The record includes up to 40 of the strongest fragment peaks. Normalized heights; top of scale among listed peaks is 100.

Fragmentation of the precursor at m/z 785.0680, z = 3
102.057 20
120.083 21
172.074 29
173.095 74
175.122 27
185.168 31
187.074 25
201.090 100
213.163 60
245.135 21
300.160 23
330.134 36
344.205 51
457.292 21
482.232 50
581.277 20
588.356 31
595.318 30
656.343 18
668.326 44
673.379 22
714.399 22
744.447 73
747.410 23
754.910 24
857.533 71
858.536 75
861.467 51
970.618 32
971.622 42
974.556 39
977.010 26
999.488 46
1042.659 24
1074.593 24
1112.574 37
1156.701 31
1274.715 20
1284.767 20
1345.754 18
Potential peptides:
#1 AEEASEDLYASIDLVSDKLER [90%]
Mods: none
Chemical formula: C100H161N25O40
Precursor mass error: +20.8 ppm
Intensity explained: 28%
Source protein: Ribosome hibernation promoting factor (raiA, A0A1D2KJE2)
Location: 67-87
Species: Brochothrix thermosphacta
Fragment annotation: {"imm. E": 102.06, "a2": 173.10, "y1": 175.12, "b2": 201.09, "b3": 330.13, "y12(2+)": 673.38, "y6": 747.41, "y13(2+)": 754.91, "y17(2+)": 977.01, "y9": 1074.59, "y11": 1274.72, "y12": 1345.75}
Probably co-isolated: GNLGANAILGVSIAAAR [z=2] - b2 172.07, y6 588.36, y8 744.45, y9 857.53, y10 970.62

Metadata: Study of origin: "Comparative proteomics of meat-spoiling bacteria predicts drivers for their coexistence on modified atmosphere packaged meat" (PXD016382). Sample details: material: bacterial cells; medium: meat simulation medium; time: exponential growth phase. Protease: trypsin. Which instrument and fragmentation? Q Exactive HF-X and HCD.